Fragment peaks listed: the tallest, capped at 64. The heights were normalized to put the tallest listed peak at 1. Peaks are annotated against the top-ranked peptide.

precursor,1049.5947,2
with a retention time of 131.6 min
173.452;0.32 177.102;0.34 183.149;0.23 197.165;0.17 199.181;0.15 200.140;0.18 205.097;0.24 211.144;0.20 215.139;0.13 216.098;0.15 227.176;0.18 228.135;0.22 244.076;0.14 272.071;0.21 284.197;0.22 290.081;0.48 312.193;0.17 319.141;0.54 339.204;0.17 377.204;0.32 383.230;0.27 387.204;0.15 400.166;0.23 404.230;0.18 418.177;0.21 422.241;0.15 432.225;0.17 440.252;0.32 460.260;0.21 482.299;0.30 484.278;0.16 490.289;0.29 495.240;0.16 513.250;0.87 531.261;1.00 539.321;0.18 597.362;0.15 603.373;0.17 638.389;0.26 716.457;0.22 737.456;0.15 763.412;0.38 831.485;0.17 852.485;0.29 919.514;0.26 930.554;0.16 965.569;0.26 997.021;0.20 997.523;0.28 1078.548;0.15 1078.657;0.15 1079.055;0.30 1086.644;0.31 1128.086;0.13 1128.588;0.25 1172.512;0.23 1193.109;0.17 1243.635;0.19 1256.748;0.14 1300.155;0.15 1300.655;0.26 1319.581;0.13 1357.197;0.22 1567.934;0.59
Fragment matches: int(AVG) = 228.135 | b2-H2O = 272.071 | b2 = 290.081 | int(PLT) = 312.193 | y3 = 377.204 | int(PLTA) = 383.230 | b3-H2O = 400.166 | b3 = 418.177 | int(PLTAV) = 482.299 | y4 = 490.289 | b4-H2O = 513.250 | b4 = 531.261 | int(PLTAVG) = 539.321 | y5 = 603.373 | y6 = 716.457 | y7 = 831.485 | y8 = 930.554 | y10 = 1086.644 | y12 = 1256.748 | y15 = 1567.934
What it could be:
1. EC[Carbamidomethyl]KLPLTAVGVVDLIITEK [near certain, 99%]
Modified residues: carbamidomethylation on C2
Calculated mass: 2097.1755 Da
Precursor mass error: -0.3 ppm
Share of listed intensity explained: 41%
Cleavages seen: 11 of 18
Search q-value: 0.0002
From protein: 3-oxoacid CoA-transferase, B subunit (dxnH2, D5RCS1)
Order not fixed by the main ion series: E1-C2, P5-T7, A8-V9, G10-V11, T17-K19

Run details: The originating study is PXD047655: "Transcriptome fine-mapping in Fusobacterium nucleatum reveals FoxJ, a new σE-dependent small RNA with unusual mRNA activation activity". The sample comes from Fusobacterium nucleatum subsp. nucleatum ATCC 23726. The sample: strain: ATCC 23726; material: cells; genome: NZ_CP028109.1. The peptides result from digestion with trypsin. Spectra from Orbitrap Fusion, fragmentation method HCD.